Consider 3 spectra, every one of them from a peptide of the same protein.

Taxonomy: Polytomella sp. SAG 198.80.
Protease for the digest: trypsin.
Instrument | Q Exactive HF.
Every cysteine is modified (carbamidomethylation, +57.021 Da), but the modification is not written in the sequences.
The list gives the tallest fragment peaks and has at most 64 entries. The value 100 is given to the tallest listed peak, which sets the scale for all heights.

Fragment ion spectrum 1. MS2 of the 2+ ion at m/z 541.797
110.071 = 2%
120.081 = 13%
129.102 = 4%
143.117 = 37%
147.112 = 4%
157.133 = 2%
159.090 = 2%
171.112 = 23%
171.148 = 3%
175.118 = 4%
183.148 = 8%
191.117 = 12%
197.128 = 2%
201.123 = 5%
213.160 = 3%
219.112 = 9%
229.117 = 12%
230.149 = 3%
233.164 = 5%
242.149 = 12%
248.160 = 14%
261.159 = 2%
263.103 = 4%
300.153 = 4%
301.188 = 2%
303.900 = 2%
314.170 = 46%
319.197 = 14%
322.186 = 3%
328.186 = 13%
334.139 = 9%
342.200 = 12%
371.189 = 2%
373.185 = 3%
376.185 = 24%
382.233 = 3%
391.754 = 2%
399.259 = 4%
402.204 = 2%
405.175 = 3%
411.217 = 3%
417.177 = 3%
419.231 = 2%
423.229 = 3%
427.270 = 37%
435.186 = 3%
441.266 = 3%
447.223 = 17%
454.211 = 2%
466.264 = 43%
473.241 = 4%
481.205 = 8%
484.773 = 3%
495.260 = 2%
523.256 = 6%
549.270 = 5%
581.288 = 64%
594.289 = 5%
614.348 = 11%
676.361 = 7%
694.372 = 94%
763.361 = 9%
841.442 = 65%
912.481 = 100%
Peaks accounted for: y8 = 912.481; y6 = 694.372; y7 = 841.442; y5 = 581.288; y4 = 466.264; a2 = 143.117; int FID = 376.185; b2 = 171.112; int AFID = 447.223; y2 = 248.160; y3 = 319.197; Imm-F = 120.081; b3 = 242.149; int ID = 229.117; int AF-CO = 191.117; int DFA = 334.139; int AF = 219.112; y6-H2O = 676.361; int FIDF = 523.256; int ID-CO = 201.123; int FI-CO = 233.164; int DF = 263.103; y1-H2O = 129.102; y1 = 147.112; int DFAT = 435.186; y2-H2O = 230.149; int FI = 261.159; y3-H2O = 301.188
Interpretation: GIAFIDFATK
Match confidence: 99%

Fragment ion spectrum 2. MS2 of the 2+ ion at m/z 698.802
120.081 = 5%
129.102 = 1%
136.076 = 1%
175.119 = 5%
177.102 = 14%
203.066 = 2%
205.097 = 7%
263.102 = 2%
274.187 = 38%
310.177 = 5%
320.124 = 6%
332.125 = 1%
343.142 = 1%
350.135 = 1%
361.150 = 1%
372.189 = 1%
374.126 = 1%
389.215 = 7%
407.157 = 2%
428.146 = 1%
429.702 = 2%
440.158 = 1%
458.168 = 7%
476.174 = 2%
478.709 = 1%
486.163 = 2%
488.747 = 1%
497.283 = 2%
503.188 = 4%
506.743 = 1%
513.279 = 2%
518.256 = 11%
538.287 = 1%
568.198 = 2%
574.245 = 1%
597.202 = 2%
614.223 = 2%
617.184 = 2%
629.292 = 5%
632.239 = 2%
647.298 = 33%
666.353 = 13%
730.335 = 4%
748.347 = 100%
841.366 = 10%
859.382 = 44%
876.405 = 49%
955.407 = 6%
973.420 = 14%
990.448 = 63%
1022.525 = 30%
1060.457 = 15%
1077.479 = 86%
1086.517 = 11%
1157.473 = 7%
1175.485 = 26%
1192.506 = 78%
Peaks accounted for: y6 = 748.347; y9 = 1077.479; y10 = 1192.506; y8 = 990.448; y7 = 876.405; y7-NH3 = 859.382; y2 = 274.187; y5 = 647.298; y10-NH3 = 1175.485; y9-NH3 = 1060.457; y8-NH3 = 973.420; a2 = 177.102; y4 = 518.256; b2 = 205.097; y3 = 389.215; b3 = 320.124; Imm-F = 120.081; y1 = 175.119; y5-H2O = 629.292; y6-H2O = 730.335; b5-H2O = 503.188; int DS = 203.066; b4 = 407.157; y7-H2O(2+) = 429.702; int FD = 263.102; y3-NH3 = 372.189; int FDS-H2O = 332.125; int FDS = 350.135
Interpretation: GFDSNQTEEDVR
Match confidence: 99%

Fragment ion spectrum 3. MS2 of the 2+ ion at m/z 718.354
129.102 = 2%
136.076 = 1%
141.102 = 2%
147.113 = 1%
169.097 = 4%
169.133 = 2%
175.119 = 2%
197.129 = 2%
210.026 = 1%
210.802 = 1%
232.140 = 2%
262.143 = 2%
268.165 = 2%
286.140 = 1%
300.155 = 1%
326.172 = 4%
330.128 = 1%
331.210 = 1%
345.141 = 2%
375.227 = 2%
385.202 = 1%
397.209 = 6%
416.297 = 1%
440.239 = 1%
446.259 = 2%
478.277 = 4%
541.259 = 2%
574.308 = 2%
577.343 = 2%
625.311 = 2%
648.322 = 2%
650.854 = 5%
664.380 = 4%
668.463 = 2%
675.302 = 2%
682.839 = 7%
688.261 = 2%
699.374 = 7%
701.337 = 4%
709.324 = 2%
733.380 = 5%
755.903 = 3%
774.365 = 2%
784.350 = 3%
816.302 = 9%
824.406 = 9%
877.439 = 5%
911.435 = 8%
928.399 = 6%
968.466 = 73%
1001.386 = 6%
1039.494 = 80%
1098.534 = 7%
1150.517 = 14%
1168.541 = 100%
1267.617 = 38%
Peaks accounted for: y11 = 1168.541; y10 = 1039.494; y9 = 968.466; y12 = 1267.617; y11-H2O = 1150.517; y7 = 824.406; y8 = 911.435; y13(2+) = 682.839; b4 = 397.209; int PVE = 326.172; y4 = 478.277; b2 = 169.097; y6 = 664.380; y12-H2O(2+) = 625.311; int EAGS = 345.141; b3 = 268.165; int PVEAGS = 541.259; y1 = 175.119; a2 = 141.102; y5 = 577.343; y2 = 232.140; int PV-CO = 169.133; int PV = 197.129; y3 = 331.210; int VEA = 300.155
Interpretation: APVEAGSCSVFVGR
Match confidence: 99%

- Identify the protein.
  RRM domain-containing protein (PPAR00522_LOCUS21286, A0A7S0VK70, Polytomella parva).

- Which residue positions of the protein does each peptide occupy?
  APVEAGSCSVFVGR (139-152), GFDSNQTEEDVR (246-257), GIAFIDFATK (286-295).

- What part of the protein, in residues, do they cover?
  36 of 363 residues covered (10%).